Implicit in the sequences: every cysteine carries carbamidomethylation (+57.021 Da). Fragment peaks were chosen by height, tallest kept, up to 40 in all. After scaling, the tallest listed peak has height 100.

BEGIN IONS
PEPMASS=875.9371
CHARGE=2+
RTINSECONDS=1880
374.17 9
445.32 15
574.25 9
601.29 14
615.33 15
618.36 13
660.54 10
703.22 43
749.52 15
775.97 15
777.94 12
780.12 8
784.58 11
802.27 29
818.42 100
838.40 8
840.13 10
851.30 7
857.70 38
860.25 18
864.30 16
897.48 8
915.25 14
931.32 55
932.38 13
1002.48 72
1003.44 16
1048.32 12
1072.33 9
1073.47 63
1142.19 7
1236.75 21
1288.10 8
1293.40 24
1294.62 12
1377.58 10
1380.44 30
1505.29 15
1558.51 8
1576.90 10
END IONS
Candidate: LSVASGYAALDEEAQAR, probability 0.99
Modified residues: none
Formula: C74H119N21O28
Calculated monoisotopic mass: 1749.8533 Da
Error: +3.6 ppm
Share of listed intensity explained: 71%
Bond coverage: 13 of 16
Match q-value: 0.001
Order taken from the database: L1-S2, V3-A4, Q15-A16
Annotation: y7 818.42 | y9 1002.48 | y10 1073.47 | y8 931.32 | y6 703.22 | y13 1380.44 | b9-H2O 802.27 | y12 1293.40 | y11 1236.75 | y9 isotope 1003.44 | b8 749.52 | y4 445.32 | y15^2 775.97 | b10-H2O 915.25 | y8 isotope 932.38 | b11 1048.32 | b14 1377.58 | b16 1576.90 | y5 574.25 | y3 374.17 | b16-H2O 1558.51

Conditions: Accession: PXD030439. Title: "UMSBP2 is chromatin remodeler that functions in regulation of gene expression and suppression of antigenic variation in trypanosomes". Organism: Trypanosoma brucei. Conditions of this sample: material: cell lysate; treatment: affinity pull-down with TbUMSBP2 bait; extract: high-salt eluate, SDS-PAGE gel band, tryptic digest. Digested with trypsin. MS instrument: LTQ Orbitrap | fragmentation: CID. Fragment masses are of low resolution, good to about 0.5 m/z.